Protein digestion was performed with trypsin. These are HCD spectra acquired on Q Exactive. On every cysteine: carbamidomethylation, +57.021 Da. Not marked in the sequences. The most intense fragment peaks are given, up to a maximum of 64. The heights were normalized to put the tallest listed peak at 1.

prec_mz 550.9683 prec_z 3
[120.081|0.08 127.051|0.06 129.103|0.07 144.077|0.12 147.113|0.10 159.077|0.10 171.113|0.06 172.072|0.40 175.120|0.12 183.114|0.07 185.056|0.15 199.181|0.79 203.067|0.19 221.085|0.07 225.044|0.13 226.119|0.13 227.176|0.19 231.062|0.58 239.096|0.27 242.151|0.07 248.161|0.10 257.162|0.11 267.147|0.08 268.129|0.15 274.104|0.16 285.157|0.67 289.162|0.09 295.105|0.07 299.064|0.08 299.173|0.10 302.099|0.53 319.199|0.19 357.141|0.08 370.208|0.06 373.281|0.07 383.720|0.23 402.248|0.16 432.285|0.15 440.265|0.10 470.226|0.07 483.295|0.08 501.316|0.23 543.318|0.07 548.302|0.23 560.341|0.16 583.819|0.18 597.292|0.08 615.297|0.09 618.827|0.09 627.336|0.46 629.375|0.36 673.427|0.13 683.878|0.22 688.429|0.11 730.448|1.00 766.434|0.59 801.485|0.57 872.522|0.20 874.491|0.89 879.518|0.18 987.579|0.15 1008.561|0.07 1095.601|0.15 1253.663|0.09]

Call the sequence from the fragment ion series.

The 3+ precursor ion, m/z 550.9683, has neutral mass 1649.883 Da.

y series, read from the C-terminus, beginning at water plus a proton (19.018):
y1 175.120: +156.102 = R
y2 289.162: +114.042 = N
y3 402.248: +113.086 = L/I
y4 501.316: +99.068 = V
y5 629.375: +128.059 = Q
y6 766.434: +137.059 = H
y7 879.518: +113.084 = L/I
y8 1008.561: +129.043 = E
y9 1095.601: +87.040 = S
y11 1253.663: +158.062 = a gap that may be A + S, or G + T (this step gives no order)
Going from the last y ion to the whole peptide (MH+): 397.23 = a gap, not read here

Reading from the N-terminal end, the b series starts at a proton (1.007):
b2 172.072: +171.065 = a gap that may be G + N (this step gives no order)
b3 285.157: +113.085 = L/I

Across the two ladders, b 285.157 to the complement of y 1253.663: 113.08 = L/I

That gives <gap 171.065>LL<gap 158.062>SELHQVLNR; these steps do not settle the rest. Read L as L or I.

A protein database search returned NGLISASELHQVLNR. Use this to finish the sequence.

171.065: NG, 171.064 by calculation
158.062: SA, 158.069 by calculation
Calculated mass 1649.885 Da; observed 1649.883 Da.

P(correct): 99%
Labelled peaks:
a2+	144.077
b2+	172.072
y1+	175.120
a3+	257.162
b3-H2O+	267.147
b3-NH3+	268.129
b3+	285.157
y2+	289.162
y6++	383.720
y3+	402.248
y7++	440.265
y4+	501.316
y9++	548.302
y10++	583.819
y11-NH3++	618.827
y11++	627.336
y5+	629.375
y12++	683.878
y6+	766.434
y7+	879.518
y8+	1008.561
y9+	1095.601
y11+	1253.663
Probably co-isolated: DDAAGLQIATK (2+), giving y1+ 147.113, b2+ 231.062, y2+ 248.161, b3+ 302.099, y3+ 319.199, y4+ 432.285, y5+ 560.341, y6+ 673.427, y7+ 730.448, y8+ 801.485, y9+ 872.522